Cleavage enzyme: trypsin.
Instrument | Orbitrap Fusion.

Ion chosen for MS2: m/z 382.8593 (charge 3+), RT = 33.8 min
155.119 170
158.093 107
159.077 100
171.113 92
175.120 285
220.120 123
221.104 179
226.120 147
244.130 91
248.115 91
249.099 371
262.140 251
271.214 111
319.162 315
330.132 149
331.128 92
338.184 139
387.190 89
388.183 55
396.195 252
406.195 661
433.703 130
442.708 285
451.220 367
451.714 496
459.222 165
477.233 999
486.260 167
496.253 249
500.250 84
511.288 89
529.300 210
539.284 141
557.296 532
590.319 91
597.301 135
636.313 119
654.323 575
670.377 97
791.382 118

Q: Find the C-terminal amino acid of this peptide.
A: R = arginine.

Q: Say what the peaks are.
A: y1-NH3 158.093 | y1 175.120 | y3++ 220.120 | y2 338.184 | y7-H2O++ 387.190 | y7++ 396.195 | y8-H2O++ 451.220 | y8-NH3++ 451.714 | y4 496.253 | y5 597.301 | y6-H2O 636.313 | y6 654.323 | y7 791.382

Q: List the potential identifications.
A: GGLQHGTGTYR - very strong, 99%

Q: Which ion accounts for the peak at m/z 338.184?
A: m/z 338.184 corresponds to y2, i.e. the last 2 residues (YR), charge 1+.

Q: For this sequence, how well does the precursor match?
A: The error is -1.5 ppm, given a calculated m/z of 382.8599.